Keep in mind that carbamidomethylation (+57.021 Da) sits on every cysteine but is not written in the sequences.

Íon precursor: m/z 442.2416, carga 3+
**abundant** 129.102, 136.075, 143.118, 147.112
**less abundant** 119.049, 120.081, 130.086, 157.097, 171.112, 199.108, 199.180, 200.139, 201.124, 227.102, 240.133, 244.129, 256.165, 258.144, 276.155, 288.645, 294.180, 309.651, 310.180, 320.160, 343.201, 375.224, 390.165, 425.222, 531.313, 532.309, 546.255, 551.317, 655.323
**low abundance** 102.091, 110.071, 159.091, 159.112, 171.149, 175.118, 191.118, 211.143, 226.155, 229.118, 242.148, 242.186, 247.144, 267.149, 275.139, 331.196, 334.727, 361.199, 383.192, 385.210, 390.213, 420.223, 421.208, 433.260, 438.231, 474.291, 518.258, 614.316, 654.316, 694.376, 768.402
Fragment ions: 147.112 is y1; 276.155 is y2; 375.224 is y3; 474.291 is y4; 531.313 is y5; 694.376 is y6; 242.186 is b2; 129.102 is y1-H2O; 130.086 is y1-NH3; 258.144 is y2-H2O; 614.316 is b5-NH3; 256.165 is GVV internal; 320.160 is YGV internal; 385.210 is GVVE internal; 390.165 is PEY internal; 518.258 is KPEY internal; 136.075 is Y immonium
Possible identities:
* LKPEYYGVVEK, probability 99%
Matched intensity: 50% | Bonds covered: 7 of 10 | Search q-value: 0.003 | Stretches of unproven order: L1-K2, P3-Y5

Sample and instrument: The sample was obtained from Salmo salar. The sample: material: blood serum. Peptides were produced with trypsin as the protease. Fragmentation by HCD; spectra measured on Q Exactive.